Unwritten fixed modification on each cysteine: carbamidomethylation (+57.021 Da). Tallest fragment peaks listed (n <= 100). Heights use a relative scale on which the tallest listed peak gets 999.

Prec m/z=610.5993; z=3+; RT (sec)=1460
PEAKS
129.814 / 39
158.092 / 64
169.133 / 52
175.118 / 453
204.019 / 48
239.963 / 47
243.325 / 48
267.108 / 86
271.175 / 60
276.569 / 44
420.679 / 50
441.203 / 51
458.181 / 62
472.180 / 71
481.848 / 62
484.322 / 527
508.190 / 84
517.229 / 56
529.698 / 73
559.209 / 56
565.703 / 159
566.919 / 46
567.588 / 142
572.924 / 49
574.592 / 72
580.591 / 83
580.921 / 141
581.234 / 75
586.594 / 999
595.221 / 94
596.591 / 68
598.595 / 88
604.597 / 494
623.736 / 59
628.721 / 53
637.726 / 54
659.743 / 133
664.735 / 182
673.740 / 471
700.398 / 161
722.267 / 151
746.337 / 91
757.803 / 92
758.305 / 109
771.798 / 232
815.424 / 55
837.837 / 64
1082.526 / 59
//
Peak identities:
175.12 y1 +R
484.32 y4 +PVL
700.40 y6 +SE
815.42 y7 +D
508.19 b8^2
565.70 b9^2 +D
673.74 b11^2 +SE
722.27 b12^2 +P
771.80 b13^2 +V
158.09 y1-NH3
271.18 y2-NH3
664.74 b11-H2O^2
604.60 precursor-H2O^3
267.11 int. HE
Peptide matches:
* [Gln->pyro-Glu]-QM[Oxidation]SHEHEHDSEPVLR | high
Formula: C75H112N24O28S | Calculated monoisotopic mass: 1828.7799 Da | Error: -2.1 ppm | Cleavages seen: 6 of 14 | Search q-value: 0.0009 | Organism: Nitrososphaera viennensis | Neutral mass: 1828.776 Da

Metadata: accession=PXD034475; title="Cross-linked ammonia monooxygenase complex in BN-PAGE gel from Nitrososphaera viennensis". Organism(s): Nitrososphaera viennensis EN76. Recorded for this sample: strain: EN76; material: membrane protein complex (ammonia monooxygenase band); treatment: DSSO cross-linking; medium: freshwater medium with ammonium chloride and pyruvate, continuous culture; extract: DDM membrane extract, BN-PAGE band 7. enzyme=trypsin. Mass spectrometer: Q Exactive HF. Fragmentation method: HCD.